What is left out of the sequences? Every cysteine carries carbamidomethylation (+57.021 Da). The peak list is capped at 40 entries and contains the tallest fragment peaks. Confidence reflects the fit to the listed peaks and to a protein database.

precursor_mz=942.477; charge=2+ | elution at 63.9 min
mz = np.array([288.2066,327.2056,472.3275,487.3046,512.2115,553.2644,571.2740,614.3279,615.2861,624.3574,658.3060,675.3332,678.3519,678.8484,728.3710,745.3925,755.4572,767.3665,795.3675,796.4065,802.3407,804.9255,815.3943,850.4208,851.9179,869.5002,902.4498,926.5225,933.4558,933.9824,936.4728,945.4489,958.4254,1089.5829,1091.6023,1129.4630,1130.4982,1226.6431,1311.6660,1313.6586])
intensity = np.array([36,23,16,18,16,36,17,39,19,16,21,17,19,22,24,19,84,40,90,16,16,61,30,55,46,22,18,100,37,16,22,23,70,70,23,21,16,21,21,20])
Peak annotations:
mz,ion
288.2066,y2+
327.2056,b4+
472.3275,y4+
658.3060,b7+
678.3519,y11++
678.8484,y11++ M+1
755.4572,y6+
767.3665,a8+
795.3675,b8+
850.4208,y15++
869.5002,y7+
926.5225,y8+
933.4558,prec-H2O++
958.4254,b9+
1089.5829,y9+
1226.6431,y10+
Candidates:
* AIAASDEHYGNPWALLR | almost certain
Calculated monoisotopic mass: 1882.9326 Da | Explained intensity: 56% | Backbone bonds with an ion: 10 of 16 | Measured neutral mass: 1882.939 Da | Residues whose order the peaks leave open: A1-I2, S5-D6, P12-W13, A14-L15, L16-R17

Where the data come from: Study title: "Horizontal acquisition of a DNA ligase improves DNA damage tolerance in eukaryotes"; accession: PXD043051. Sample organism: Adineta vaga. Sample details: material: whole animal soluble protein extract. Proteins were digested with trypsin. Mass spectrometer: timsTOF Pro.